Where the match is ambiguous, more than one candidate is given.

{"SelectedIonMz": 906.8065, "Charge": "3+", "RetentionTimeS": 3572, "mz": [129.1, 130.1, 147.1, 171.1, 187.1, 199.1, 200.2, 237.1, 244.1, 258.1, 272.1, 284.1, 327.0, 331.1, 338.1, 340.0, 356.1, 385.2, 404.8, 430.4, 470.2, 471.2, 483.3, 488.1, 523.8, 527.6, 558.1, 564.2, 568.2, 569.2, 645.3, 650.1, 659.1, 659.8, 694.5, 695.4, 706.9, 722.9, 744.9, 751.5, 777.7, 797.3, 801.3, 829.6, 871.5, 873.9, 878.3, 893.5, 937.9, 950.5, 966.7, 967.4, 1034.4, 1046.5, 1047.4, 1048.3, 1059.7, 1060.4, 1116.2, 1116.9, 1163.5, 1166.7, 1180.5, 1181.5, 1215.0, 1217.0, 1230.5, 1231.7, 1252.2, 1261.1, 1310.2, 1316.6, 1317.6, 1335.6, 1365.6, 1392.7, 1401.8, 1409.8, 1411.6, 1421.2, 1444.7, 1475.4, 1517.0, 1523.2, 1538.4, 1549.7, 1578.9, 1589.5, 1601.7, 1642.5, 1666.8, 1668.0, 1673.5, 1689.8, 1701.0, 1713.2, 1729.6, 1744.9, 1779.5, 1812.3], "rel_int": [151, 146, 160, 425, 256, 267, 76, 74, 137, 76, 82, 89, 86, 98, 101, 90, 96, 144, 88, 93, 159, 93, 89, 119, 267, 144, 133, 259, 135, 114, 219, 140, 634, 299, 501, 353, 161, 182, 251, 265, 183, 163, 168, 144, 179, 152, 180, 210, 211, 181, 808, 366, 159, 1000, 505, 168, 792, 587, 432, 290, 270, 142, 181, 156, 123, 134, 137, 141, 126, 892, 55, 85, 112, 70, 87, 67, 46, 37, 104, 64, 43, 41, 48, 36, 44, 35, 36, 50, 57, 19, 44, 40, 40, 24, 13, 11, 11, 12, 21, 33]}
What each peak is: y1 147.1, y3 331.1, y4 430.4, y12 1316.6, y12^2 659.1, y13 1444.7, y13^2 722.9, y17^2 937.9, y18^2 966.7, y19^2 1059.7, y19^3 706.9, y20^2 1116.2, y21^2 1166.7, y22^2 1217.0, y23^2 1261.1, y24^2 1310.2, b2 199.1, b5 488.1, b14 1549.7, b23^2 1230.5, y1-18 129.1, y8-17 893.5, b5-18 470.2, a2 171.1, a3 258.1, y16^2 or y24^3 873.9
Sequences that fit: {"VVSTTLWGEDADKFDGSRQPVVAIK": 0.99}
Modified residues: none | Molecular formula: C121H192N32O39 | Precursor error: -1.8 ppm | Explained intensity: 37% | Bonds covered: 15 of 24 | Neutral mass: 2717.398 Da | Residues whose order the peaks leave open: E9-D12, D15-V21

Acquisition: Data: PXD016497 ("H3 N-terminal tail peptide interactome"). Sampled organism(s): Xenopus laevis. Recorded for this sample: material: egg extract; extract: biotinylated H3.3 N-terminal tail peptide pull-down, streptavidin beads. The peptides result from digestion with trypsin. Recorded with HCD fragmentation (instrument: Orbitrap Fusion). Expect fragment mass errors of up to 0.5 m/z.